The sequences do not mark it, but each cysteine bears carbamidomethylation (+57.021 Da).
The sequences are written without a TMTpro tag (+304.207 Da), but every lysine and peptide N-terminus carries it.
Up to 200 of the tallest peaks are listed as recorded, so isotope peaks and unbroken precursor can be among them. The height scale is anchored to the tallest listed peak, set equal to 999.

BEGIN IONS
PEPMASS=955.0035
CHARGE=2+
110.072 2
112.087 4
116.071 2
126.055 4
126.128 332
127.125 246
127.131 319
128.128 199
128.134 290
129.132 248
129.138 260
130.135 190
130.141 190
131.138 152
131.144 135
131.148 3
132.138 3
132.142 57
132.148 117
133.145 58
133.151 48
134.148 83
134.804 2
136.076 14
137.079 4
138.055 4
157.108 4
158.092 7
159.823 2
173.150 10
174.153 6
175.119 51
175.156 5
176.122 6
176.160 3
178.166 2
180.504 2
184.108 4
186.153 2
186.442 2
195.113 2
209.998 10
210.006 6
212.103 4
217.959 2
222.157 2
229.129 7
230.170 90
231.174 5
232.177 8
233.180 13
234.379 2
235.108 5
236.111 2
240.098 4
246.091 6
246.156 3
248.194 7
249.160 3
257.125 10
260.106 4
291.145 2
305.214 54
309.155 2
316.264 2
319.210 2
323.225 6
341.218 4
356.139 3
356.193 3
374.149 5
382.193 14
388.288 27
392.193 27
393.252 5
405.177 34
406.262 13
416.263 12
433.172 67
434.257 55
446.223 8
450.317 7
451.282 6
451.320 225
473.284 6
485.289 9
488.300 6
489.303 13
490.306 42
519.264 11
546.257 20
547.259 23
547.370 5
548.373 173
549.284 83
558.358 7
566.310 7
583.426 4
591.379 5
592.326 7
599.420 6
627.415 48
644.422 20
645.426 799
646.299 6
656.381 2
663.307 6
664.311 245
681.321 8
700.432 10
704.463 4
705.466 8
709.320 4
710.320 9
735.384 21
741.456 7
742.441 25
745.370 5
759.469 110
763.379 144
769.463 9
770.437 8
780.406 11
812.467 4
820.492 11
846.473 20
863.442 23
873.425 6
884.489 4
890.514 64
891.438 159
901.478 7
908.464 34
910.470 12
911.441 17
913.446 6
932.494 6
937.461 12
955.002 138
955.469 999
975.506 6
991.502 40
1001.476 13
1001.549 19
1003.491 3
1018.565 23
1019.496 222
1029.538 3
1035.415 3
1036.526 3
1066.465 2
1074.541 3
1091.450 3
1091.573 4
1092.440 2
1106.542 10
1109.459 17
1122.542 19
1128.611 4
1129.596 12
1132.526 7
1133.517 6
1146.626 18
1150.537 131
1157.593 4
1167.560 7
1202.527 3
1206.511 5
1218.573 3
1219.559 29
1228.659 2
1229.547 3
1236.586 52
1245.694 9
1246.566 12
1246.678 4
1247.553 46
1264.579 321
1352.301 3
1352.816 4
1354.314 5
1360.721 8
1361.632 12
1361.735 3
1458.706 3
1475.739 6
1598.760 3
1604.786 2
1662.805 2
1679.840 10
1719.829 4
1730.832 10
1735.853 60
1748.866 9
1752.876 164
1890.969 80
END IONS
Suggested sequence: EDDVQQMNPPK
Probability correct: 0.99
Calculated mass: 1907.9908 Da | Mass error: +0.9 ppm | Matched intensity: 72% | Bonds covered: 10 of 10 | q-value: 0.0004 | Protein match: Myosin heavy chain, cardiac muscle isoform isoform X3 (LOC103050634, A0A9F2QWV4) | Species: Python bivittatus | Observed mass: 1907.992 Da
Fragment ions:
451.320 → y1+
548.373 → y2+
645.426 → y3+
759.469 → y4+
890.514 → y5+
1018.565 → y6+
1146.626 → y7+
1245.694 → y8+
1360.721 → y9+
1475.739 → y10+
434.257 → b1+
549.284 → b2+
664.311 → b3+
763.379 → b4+
891.438 → b5+
1019.496 → b6+
1150.537 → b7+
1264.579 → b8+
1361.632 → b9+
627.415 → y3-H2O+
741.456 → y4-H2O+
742.441 → y4-NH3+
1001.549 → y6-NH3+
1129.596 → y7-NH3+
1228.659 → y8-NH3+
646.299 → b3-H2O+
745.370 → b4-H2O+
873.425 → b5-H2O+
1132.526 → b7-H2O+
1246.566 → b8-H2O+
1247.553 → b8-NH3+
406.262 → a1+
735.384 → a4+
863.442 → a5+
991.502 → a6+
1122.542 → a7+
1236.586 → a8+
955.002 → p++
184.108 → internal NP-CO
195.113 → internal PP
212.103 → internal NP
229.129 → internal QQ-CO
246.091 → internal MN
257.125 → internal QQ
260.106 → internal QM
309.155 → internal NPP
356.193 → internal VQQ
374.149 → internal QMN
305.214 → intact tag
126.128 → tag reporter
127.125 → tag reporter
127.131 → tag reporter
128.128 → tag reporter
128.134 → tag reporter
129.132 → tag reporter
129.138 → tag reporter
130.135 → tag reporter
130.141 → tag reporter
131.138 → tag reporter
131.144 → tag reporter
131.148 → tag reporter
132.138 → tag reporter
132.142 → tag reporter
132.148 → tag reporter
133.145 → tag reporter
133.151 → tag reporter
134.148 → tag reporter
1361.735 → y9+ M+1

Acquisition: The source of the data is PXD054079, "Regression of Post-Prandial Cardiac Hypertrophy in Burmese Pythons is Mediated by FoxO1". Organism(s): Python bivittatus. Proteins were digested with trypsin. Data acquired on Q Exactive HF-X. Where isotope peaks gave a fragment's charge, it was converted to its singly charged m/z.